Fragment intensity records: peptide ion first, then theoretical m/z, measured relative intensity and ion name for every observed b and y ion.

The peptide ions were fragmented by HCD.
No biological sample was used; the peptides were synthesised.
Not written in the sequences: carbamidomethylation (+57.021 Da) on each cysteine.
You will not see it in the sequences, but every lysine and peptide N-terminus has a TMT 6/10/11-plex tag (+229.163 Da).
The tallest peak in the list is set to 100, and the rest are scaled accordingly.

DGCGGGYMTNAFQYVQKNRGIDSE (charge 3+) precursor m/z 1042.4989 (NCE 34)
345.197 , 84 [b1]
402.219 , 14 [b2]
562.249 , 27 [b3]
574.317 , 5 [y8(2+)]
619.271 , 9 [b4]
638.346 , 7 [y9(2+)]
687.881 , 9 [y10(2+)]
733.314 , 61 [b6]
769.412 , 14 [y11(2+)]
790.369 , 18 [y7]
833.442 , 9 [y12(2+)]
896.377 , 100 [b7]
942.494 , 7 [y14(2+)]
1027.417 , 43 [b8]
1128.465 , 23 [b9]
1147.627 , 14 [y8]
1168.564 , 7 [b17(2+)]
1225.602 , 11 [y19(2+)]
1242.508 , 20 [b10]
1275.685 , 18 [y9]
1282.624 , 9 [y21(2+)]
1313.545 , 20 [b11]
1374.754 , 14 [y10]
1391.150 , 7 [y23(2+)]
1537.817 , 16 [y11]
1665.876 , 9 [y12]

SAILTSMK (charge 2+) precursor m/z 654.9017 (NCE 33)
317.202 , 41 [b1]
376.276 , 59 [y1]
388.239 , 76 [b2]
501.323 , 100 [b3]
507.316 , 24 [y2]
594.348 , 59 [y3]
614.407 , 76 [b4]
695.396 , 94 [y4]
715.455 , 41 [b5]
802.487 , 24 [b6]
808.480 , 94 [y5]
921.564 , 41 [y6]
933.528 , 12 [b7]
992.601 , 35 [y7]

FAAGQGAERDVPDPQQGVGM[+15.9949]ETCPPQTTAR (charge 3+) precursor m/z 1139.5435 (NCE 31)
175.119 , 1 [y1]
377.239 , 4 [b1]
448.276 , 2 [b2]
519.313 , 2 [b3]
616.815 , 11 [b10(2+)]
666.349 , 4 [b11(2+)]
704.393 , 1 [b5]
770.416 , 6 [y7]
772.389 , 100 [b13(2+)]
884.944 , 2 [b15(2+)]
930.446 , 2 [y8]
937.430 , 1 [y17(2+)]
948.974 , 2 [b16(2+)]
961.494 , 1 [b8]
977.484 , 2 [b17(2+)]
1027.019 , 4 [b18(2+)]
1031.494 , 2 [y9]
1160.536 , 1 [y10]
1324.108 , 1 [b23(2+)]
1331.691 , 1 [b11]
1364.593 , 1 [y12]
1520.683 , 1 [y14]
1543.770 , 4 [b13]
1873.853 , 5 [y17]

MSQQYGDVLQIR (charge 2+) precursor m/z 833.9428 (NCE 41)
175.119 , 80 [y1]
288.203 , 20 [y2]
361.211 , 50 [b1]
416.262 , 12 [y3]
448.243 , 37 [b2]
529.346 , 16 [y4]
576.301 , 44 [b3]
628.414 , 95 [y5]
704.360 , 59 [b4]
743.441 , 5 [y6]
800.462 , 12 [y7]
867.423 , 8 [b5]
924.445 , 8 [b6]
963.526 , 15 [y8]
1039.472 , 100 [b7]
1091.584 , 8 [y9]
1138.540 , 18 [b8]
1219.643 , 4 [y10]
1251.624 , 7 [b9]
1306.675 , 15 [y11]
1379.683 , 2 [b10]
1492.767 , 6 [b11]

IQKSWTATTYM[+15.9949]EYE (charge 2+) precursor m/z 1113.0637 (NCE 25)
311.124 , 3 [y2]
343.254 , 10 [b1]
471.313 , 3 [b2]
587.202 , 10 [y4]
637.387 , 6 [b7(2+)]
687.911 , 14 [b8(2+)]
738.435 , 19 [b9(2+)]
750.265 , 8 [y5]
819.966 , 32 [b10(2+)]
828.571 , 7 [b3]
851.313 , 5 [y6]
893.484 , 45 [b11(2+)]
915.603 , 3 [b4]
952.360 , 6 [y7]
958.005 , 86 [b12(2+)]
1039.537 , 100 [b13(2+)]
1101.682 , 10 [b5]
1124.445 , 3 [y9]
1202.730 , 8 [b6]
1273.767 , 10 [b7]
1475.862 , 5 [b9]
1638.926 , 3 [b10]

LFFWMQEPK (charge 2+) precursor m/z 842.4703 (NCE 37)
343.254 , 41 [b1]
376.276 , 18 [y1]
473.328 , 100 [y2]
490.323 , 40 [b2]
602.371 , 12 [y3]
637.391 , 40 [b3]
730.430 , 13 [y4]
823.470 , 24 [b4]
861.470 , 18 [y5]
954.511 , 15 [b5]
1047.549 , 13 [y6]
1082.569 , 15 [b6]
1194.618 , 9 [y7]
1211.612 , 19 [b7]
1341.686 , 8 [y8]